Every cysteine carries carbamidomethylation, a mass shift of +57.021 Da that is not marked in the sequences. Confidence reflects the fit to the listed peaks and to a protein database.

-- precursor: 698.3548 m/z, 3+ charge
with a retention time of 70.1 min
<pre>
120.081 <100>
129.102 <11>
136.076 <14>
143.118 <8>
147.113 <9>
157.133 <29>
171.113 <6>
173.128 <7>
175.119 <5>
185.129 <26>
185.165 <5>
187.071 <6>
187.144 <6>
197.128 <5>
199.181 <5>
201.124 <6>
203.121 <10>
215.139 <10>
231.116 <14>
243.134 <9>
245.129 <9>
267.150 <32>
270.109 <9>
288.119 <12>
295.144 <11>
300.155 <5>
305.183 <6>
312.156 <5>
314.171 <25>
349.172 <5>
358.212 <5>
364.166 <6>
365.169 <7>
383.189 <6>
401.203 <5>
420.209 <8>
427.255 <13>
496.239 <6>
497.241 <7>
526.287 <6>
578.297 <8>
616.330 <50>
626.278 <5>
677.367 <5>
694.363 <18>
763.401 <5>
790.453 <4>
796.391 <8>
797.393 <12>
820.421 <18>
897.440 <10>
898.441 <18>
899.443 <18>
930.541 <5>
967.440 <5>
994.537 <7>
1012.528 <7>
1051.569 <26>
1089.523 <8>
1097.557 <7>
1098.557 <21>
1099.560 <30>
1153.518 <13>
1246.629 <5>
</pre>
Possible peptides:
* ALEIIGETLGEM(+15.99)GFPVDSAK [99%]
Modifications: oxidation on M12
Formula: C92H149N21O32S
Theoretical neutral mass: 2092.0398 Da
Matched intensity: 53%
Backbone bonds with an ion: 10 of 19
Protein's organism: Dehalobacter restrictus
Ion assignments: imm F = 120.08 | y6 = 616.33 | a2 = 157.13 | b2 = 185.13 | b3 = 314.17 | y8 = 820.42 | b4 = 427.26 | y11 = 1153.52 | int(GET) = 288.12 | y1-H2O = 129.10 | int(TL) = 215.14 | int(GET-H2O) = 270.11 | y1 = 147.11 | int(FP) = 245.13 | int(LE) = 243.13 | y4 = 420.21 | y11-CH4SO = 1089.52 | int(IG-CO) = 143.12 | int(IG) = 171.11 | int(TL-CO) = 187.14 | y3 = 305.18 | int(GE) = 187.07 | y2-NH3 = 201.12 | int(PV) = 197.13 | y7 = 763.40 | y6-NH3++ = 300.16 | int(IGET) = 401.20 | int(PVD) = 312.16

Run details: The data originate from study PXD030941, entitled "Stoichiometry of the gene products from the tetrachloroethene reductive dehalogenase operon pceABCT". The sample material stems from Dehalobacter restrictus. The proteins had been digested by trypsin. Fragmentation by HCD; spectra measured on Orbitrap Exploris 480.